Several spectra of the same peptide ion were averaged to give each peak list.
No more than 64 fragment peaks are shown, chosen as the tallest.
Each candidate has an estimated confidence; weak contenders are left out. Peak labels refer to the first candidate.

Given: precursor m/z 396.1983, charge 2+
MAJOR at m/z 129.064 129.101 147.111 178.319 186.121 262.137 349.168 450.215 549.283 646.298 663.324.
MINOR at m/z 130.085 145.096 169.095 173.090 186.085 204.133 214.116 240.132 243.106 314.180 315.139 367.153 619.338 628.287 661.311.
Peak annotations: b2 at 129.06, y1-H2O at 129.10, y1-NH3 at 130.09, y1 at 147.11, internal-AN at 186.09, internal-NV-CO at 186.12, internal-NV at 214.12, b3 at 243.11, y2 at 262.14, y3 at 349.17, y4 at 450.22, y5 at 549.28, y6-NH3 at 646.30, y6 at 663.32
Proposed sequence: GANVTSDK
How sure: 99%
Runners-up: -
Modifications: none
Monoisotopic mass: 790.3821 Da
Matched intensity: 78%
From protein: Periplasmic beta-glucosidase (bglX, P33363)
Species: Escherichia coli

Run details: Taxonomy: Escherichia coli. Method used for fragmentation: HCD.